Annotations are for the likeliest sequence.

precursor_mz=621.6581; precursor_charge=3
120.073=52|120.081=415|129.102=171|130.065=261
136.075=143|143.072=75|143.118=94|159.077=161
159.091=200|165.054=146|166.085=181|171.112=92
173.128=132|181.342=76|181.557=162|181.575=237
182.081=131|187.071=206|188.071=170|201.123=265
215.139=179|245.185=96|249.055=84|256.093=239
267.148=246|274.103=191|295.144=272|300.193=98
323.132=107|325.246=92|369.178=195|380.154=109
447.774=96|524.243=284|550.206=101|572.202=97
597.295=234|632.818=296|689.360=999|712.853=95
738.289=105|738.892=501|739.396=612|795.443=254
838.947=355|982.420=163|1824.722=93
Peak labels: 182.081: y1 +Y, 524.243: y4 +EGR, 597.295: y10^2, 632.818: y11^2 +A, 689.360: y12^2 +I, 738.892: y13^2 +V, 795.443: y14^2 +L, 838.947: y15^2 +S, 187.071: b2 +DA, 274.103: b3 +S, 256.093: b3-H2O, 369.178: b4-H2O, 159.077: a2, 173.128: int(SL-CO), 201.123: int(SL), 300.193: int(SLV), 136.075: imm Y, 739.396: y13^2 M+1
Assignment: DASLVIAGVRLEDEGRY
Posterior probability: 0.99
Modified residues: none
Elemental formula: C80H131N23O28
Monoisotopic mass: 1861.9534 Da
Precursor mass error: -0.5 ppm
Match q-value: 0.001
Organism: Homo sapiens

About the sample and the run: The specimen is from Homo sapiens. Enzymatic digestion was performed using chymotrypsin. Instrument: Orbitrap Eclipse, HCD.